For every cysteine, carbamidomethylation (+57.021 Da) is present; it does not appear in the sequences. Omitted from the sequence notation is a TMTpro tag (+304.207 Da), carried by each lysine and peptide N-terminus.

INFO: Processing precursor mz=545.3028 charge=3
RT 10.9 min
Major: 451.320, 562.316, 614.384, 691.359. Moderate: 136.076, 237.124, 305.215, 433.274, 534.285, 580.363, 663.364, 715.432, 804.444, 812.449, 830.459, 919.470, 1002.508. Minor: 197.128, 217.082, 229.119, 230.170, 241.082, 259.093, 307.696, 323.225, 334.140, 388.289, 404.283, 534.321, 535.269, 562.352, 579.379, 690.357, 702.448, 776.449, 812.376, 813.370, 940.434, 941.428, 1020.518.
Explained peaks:
  691.359 b3
  451.320 y1
  562.316 b2
  614.384 y2
  136.076 immonium Y
  433.274 b1
  919.470 b5
  715.432 y3
  830.459 y4
  663.364 a3
  305.215 whole tag
  804.444 b4
  812.449 y4-H2O
  1002.508 b6-H2O
  534.321 a2
  229.119 internal-ID
  776.449 a4
  241.082 internal-EE-H2O
  1020.518 b6
  217.082 internal-DT
  307.696 y2²⁺
  259.093 internal-EE
Shortlist:
#1 QEEIDTYK - 99%
Elemental formula: C60[13C]14H118N12[15N]4O24
Mass error: +0.6 ppm
Share of listed intensity explained: 84%
Bond coverage: 7 of 7
Source protein: ELKS/Rab6-interacting/CAST family member 1 (Erc1, Q99MI1)
Protein's organism: Mus musculus
Order not fixed by the main ion series: none

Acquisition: Species sampled: Mus musculus. Recorded for this sample: multiplex: pooled TMTpro-16plex channels of mixed experimental conditions. The digesting enzyme was trypsin. Spectra from Orbitrap Eclipse, fragmentation method HCD.